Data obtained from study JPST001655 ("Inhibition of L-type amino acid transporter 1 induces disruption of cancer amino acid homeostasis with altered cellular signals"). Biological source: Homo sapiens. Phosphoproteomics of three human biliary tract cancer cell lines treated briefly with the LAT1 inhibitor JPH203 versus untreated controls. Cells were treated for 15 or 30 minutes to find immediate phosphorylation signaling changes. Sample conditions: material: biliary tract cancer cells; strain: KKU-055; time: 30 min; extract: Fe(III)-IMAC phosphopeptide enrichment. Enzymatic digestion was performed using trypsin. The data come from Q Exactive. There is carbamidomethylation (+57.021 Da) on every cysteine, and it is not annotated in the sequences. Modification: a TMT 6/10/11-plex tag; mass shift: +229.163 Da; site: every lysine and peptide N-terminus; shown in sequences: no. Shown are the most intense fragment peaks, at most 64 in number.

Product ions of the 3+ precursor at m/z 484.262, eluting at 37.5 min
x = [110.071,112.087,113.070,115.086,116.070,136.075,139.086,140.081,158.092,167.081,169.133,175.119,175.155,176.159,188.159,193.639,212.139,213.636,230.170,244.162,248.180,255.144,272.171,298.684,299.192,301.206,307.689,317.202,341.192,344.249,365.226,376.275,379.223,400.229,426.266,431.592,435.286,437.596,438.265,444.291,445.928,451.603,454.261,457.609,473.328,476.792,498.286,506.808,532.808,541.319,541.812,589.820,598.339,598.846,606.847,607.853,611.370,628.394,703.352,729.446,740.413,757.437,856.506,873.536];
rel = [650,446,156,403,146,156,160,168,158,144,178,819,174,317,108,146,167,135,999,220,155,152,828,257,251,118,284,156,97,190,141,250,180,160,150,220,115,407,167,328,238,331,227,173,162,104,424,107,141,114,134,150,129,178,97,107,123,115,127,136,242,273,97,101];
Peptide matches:
- RELEVRS[+79.9663]PR - near certain
Mods: phosphorylation on S7
Formula: C55[13C]4H105N19[15N]O20P
Intensity explained: 42%
Backbone bonds with an ion: 7 of 8
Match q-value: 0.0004
Source protein: Dolichol-phosphate mannosyltransferase subunit 1 (DPM1, O60762)
Protein positions: 15-23
Organism: Homo sapiens
Neutral mass: 1449.764 Da
Matched peaks:
175.119,y1
272.171,y2
193.639,b1^2
628.394,b3
757.437,b4
379.223,b4^2
856.506,b5
506.808,b6^2
158.092,y1-NH3
255.144,y2-NH3
341.192,y3-H3PO4
298.684,y5-H3PO4^2
498.286,b2-NH3
611.370,b3-NH3
740.413,b4-NH3
541.319,b7-H3PO4^2
729.446,a4
451.603,p-H3PO4^3
112.087,imm. R-NH3
230.170,intact tag